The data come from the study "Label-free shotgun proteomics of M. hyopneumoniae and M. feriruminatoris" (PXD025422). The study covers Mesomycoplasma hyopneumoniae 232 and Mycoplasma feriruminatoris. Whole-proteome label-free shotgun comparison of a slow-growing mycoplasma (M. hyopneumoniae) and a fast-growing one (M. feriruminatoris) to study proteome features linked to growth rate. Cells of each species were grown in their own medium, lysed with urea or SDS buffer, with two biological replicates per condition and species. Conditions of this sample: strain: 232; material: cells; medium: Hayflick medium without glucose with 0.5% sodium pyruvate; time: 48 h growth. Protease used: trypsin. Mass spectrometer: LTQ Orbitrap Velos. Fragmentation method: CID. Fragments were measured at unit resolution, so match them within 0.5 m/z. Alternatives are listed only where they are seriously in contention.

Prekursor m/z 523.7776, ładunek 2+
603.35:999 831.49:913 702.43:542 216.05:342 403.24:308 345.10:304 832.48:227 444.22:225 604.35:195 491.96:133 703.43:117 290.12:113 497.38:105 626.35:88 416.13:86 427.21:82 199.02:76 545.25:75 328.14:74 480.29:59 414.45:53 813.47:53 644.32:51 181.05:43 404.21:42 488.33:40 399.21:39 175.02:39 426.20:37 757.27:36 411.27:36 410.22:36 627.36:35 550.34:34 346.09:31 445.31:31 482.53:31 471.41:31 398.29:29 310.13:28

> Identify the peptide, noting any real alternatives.
1. SQEVTVLDR [confident, 99%]

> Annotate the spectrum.
175.02 [y1]; 290.12 [y2]; 403.24 [y3]; 603.35 [y5]; 702.43 [y6]; 831.49 [y7]; 480.29 [y8^2+]; 216.05 [b2]; 345.10 [b3]; 444.22 [b4]; 545.25 [b5]; 644.32 [b6]; 757.27 [b7]; 813.47 [y7-H2O]; 199.02 [b2-NH3]; 328.14 [b3-NH3]; 426.20 [b4-H2O]; 427.21 [b4-NH3]; 626.35 [b6-H2O]; 416.13 [y7^2+ or a4]; 404.21 [y3 M+1]; 445.31 [b4 M+1]; 604.35 [y5 M+1]; 703.43 [y6 M+1]; 832.48 [y7 M+1]

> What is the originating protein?
Lipoprotein (mhp378, Q600S6, Mesomycoplasma hyopneumoniae), residues 328 to 336.

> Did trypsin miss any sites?
No missed cleavages.

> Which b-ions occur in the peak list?
b2, b3, b4, b5, b6 and b7.

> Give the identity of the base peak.
It is y5 at m/z 603.35: the last 5 residues (TVLDR), charge 1+.